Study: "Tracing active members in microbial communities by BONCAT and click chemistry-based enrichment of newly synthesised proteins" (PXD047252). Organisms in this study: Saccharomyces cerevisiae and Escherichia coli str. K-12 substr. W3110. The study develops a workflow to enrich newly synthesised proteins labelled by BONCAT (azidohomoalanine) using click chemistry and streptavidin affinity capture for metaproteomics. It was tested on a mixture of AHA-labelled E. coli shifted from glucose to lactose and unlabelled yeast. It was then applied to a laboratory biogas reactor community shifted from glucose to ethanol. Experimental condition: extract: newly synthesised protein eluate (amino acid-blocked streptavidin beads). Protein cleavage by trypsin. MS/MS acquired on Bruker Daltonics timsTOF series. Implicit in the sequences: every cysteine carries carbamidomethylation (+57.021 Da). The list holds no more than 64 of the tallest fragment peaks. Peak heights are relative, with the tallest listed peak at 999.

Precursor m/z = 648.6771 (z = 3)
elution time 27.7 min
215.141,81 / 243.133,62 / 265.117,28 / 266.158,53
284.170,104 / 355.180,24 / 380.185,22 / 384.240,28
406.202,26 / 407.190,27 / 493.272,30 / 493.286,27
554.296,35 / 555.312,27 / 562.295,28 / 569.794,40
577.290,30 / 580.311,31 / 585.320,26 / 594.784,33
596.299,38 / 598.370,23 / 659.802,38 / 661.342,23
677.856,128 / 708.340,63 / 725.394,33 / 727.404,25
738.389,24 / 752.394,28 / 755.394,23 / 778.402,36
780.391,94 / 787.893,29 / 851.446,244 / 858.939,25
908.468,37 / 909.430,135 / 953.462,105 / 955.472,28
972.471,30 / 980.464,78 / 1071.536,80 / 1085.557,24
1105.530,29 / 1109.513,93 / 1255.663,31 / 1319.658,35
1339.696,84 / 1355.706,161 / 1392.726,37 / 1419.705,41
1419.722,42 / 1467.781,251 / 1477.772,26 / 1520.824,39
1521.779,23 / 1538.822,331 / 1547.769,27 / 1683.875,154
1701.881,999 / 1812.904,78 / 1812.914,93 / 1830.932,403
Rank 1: IEYAIANDRDSVTLVHK
Reliability: probable
Calculated monoisotopic mass: 1943.0112 Da
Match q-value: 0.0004
Protein match: Isocitrate dehydrogenase [NADP] (icd, P08200)
Location: 214-230
Protein's organism: Escherichia coli
Assigned peaks:
215.14: a2
243.13: b2
266.16: y2-H2O
284.17: y2
406.20: b3
585.32: y10^2
677.86: y12^2
725.39: y13-H2O^2
851.45: y15^2
1467.78: y13
1520.82: y14-H2O
1521.78: y14-NH3
1538.82: y14
1683.88: y15-H2O
1701.88: y15
1812.91: y16-H2O
1830.93: y16